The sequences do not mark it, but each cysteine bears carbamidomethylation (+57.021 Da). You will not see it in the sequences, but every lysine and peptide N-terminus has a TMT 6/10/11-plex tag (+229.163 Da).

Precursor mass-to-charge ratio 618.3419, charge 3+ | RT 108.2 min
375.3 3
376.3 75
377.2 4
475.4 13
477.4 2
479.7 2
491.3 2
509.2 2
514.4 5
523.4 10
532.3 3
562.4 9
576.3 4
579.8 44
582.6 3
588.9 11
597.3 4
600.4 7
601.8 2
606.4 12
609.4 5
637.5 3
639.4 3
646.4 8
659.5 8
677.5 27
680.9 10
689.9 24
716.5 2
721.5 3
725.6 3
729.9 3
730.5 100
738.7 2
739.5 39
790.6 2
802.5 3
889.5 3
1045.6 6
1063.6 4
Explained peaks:
376.3 → y1
475.4 → y2
562.4 → y3
677.5 → y4
790.6 → y5
606.4 → y9++
802.5 → b5
889.5 → b6
1063.6 → b8
532.3 → b8++
588.9 → b9++
646.4 → b10++
689.9 → b11++
739.5 → b12++
659.5 → y4-H2O
1045.6 → b8-H2O
523.4 → b8-H2O++
579.8 → b9-H2O++
637.5 → b10-H2O++
680.9 → b11-H2O++
730.5 → b12-H2O++
377.2 → y1 M+1
Candidate sequences:
#1 LLGECSSSIDSVK: firm
PTMs: only the fixed ones; Monoisotopic mass: 1852.0018 Da; Mass error: +1.1 ppm; Intensity explained: 88%; Bonds covered: 8 of 12; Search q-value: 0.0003; Protein: Nesprin-1 (SYNE1, Q8NF91); Taxon: Homo sapiens; Residues whose order the peaks leave open: L1-E4

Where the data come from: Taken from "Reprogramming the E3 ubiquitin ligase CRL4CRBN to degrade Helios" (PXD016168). Organism(s): Homo sapiens. Recorded for this sample: run type: fraction series; strain: Jurkat; material: cells; health: T-cell acute lymphoblastic leukemia cell line; time: 4 hours; tmt channels: vehicle (DMSO) x3, ALV1 1 µM, ALV2 1 µM; fraction: 12. Protein cleavage by trypsin. The spectra come from Orbitrap Fusion Lumos, and fragmentation was by CID. Fragments were measured at unit resolution, so match them within 0.5 m/z.